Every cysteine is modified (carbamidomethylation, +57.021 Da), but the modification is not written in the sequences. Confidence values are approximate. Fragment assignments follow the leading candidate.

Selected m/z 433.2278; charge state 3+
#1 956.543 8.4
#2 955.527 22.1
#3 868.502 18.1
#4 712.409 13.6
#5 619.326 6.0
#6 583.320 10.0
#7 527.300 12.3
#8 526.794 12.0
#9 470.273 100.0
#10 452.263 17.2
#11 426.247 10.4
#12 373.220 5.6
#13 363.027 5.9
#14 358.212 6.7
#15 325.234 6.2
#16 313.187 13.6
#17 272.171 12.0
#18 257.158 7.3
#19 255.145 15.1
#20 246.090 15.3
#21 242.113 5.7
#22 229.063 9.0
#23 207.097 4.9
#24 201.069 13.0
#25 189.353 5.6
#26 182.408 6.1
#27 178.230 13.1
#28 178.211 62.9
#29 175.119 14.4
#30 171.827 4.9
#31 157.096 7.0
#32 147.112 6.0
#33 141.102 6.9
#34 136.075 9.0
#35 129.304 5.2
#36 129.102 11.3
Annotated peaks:
mz,ion
129.10,internal-GV-CO
157.10,internal-GV
175.12,y1
229.06,b2-NH3
242.11,internal-PSG
246.09,b2
255.15,y2-NH3
272.17,y2
373.22,y3
452.26,y4-H2O
470.27,y4
526.79,y9^2
527.30,y9^2+i
583.32,internal-PSGVK(gg)
712.41,y5
868.50,y7
955.53,y8
Peptide: MNPSGVK(gg)PTPR (near certain, 99%)
Elemental formula: C54H92N18O17S | Theoretical neutral mass: 1296.6609 Da | Precursor mass error: +0.6 ppm | Matched intensity: 60% | Backbone bonds with an ion: 8 of 10 | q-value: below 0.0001 | Protein: Kelch domain-containing protein 4 (KLHDC4, Q8TBB5)

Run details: The sample derives from Homo sapiens. Recorded for this sample: strain: HEK293T; material: cells; genotype: mysterin RING finger mutant (H4014N) overexpression; extract: K-ε-GG ubiquitin remnant peptide enrichment. Enzymatic digestion was performed using trypsin. Precursors were fragmented using HCD; instrument: Orbitrap Fusion Lumos.